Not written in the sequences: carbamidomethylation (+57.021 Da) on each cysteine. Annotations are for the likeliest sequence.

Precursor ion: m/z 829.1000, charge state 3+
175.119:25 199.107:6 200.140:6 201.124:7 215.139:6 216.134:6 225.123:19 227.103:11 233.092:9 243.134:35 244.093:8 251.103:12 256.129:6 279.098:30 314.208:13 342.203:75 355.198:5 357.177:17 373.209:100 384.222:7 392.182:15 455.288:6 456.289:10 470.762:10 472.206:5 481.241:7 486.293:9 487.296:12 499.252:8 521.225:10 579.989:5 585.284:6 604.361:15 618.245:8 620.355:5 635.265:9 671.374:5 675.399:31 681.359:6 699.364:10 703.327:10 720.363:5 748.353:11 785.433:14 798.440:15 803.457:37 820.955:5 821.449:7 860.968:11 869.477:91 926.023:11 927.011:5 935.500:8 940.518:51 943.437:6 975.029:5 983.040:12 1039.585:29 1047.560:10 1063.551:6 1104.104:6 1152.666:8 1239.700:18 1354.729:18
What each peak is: 175.119 y(1), 604.361 y(5), 675.399 y(6), 803.457 y(7), 940.518 y(8), 470.762 y(8)^2+, 1039.585 y(9), 1152.666 y(10), 1239.700 y(11), 620.355 y(11)^2+, 1354.729 y(12), 785.433 y(14)^2+, 820.955 y(15)^2+, 869.477 y(16)^2+, 926.023 y(17)^2+, 983.040 y(18)^2+, 1047.560 y(19)^2+, 1104.104 y(20)^2+, 279.098 b(2), 392.182 b(3), 521.225 b(4), 635.265 b(5), 748.353 b(6), 200.140 y(3)-17^2+, 860.968 y(16)-17^2+, 618.245 b(5)-17, 251.103 a(2), 720.363 a(6), 201.124 SI internal, 215.139 LE-28 internal, 216.134 SK internal, 225.123 LE-18 internal, 243.134 LE internal, 244.093 EN internal, 256.129 PAS internal, 357.177 LEN internal, 384.222 PASK internal, 472.206 DLEN internal, 499.252 PASKD internal
Possible sequences:
1. YDLENLPASKDSIVHQAGMLKR - confident
Mass error: -0.5 ppm
Matched intensity: 64%
Backbone bonds with an ion: 16 of 21
Protein match: Actin-related protein 2/3 complex subunit 2 (ARPC2, O15144)
Residues: 97-118
Observed mass: 2484.278 Da

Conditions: The sample was obtained from Homo sapiens. The sample: material: colon mucosa biopsy (sigmoid); clinical group: ulcerative colitis (non-inflamed tissue); method: nanoLC C18, Q Exactive Plus, positive DDA, label-free. Fragment ions were generated by HCD.